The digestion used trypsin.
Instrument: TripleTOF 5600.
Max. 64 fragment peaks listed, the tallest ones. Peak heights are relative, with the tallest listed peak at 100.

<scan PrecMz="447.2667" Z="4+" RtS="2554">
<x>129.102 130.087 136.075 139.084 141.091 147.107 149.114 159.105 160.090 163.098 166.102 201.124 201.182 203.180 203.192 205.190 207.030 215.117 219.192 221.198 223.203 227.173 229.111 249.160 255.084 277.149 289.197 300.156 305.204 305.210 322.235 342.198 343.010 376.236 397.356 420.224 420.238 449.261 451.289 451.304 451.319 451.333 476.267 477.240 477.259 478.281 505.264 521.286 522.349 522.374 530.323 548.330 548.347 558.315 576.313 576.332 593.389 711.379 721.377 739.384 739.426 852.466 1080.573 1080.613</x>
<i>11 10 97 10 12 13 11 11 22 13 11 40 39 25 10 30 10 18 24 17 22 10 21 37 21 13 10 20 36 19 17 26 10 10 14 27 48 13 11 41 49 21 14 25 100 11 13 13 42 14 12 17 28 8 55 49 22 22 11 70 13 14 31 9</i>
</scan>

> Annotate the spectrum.
y1 at 451.319, y2 at 522.349, y3 at 593.389, b1 at 420.238, b2 at 477.259, b3 at 576.332, b4 at 739.384, b5 at 852.466, b7 at 1080.573, b3-H2O at 558.315, b4-H2O at 721.377, a2 at 449.261, a3 at 548.330, int(DLA) at 300.156, int(ILD) at 342.198, int(YILD) at 505.264, Imm-Y at 136.075, whole tag at 305.210

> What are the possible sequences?
[iTRAQ8plex]-DGVYILDLAAK[iTRAQ8plex] 0.99

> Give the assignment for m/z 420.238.
The signal at m/z 420.238 is annotated b1: the first residue (D), charge 1+.

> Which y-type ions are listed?
y1, y2 and y3.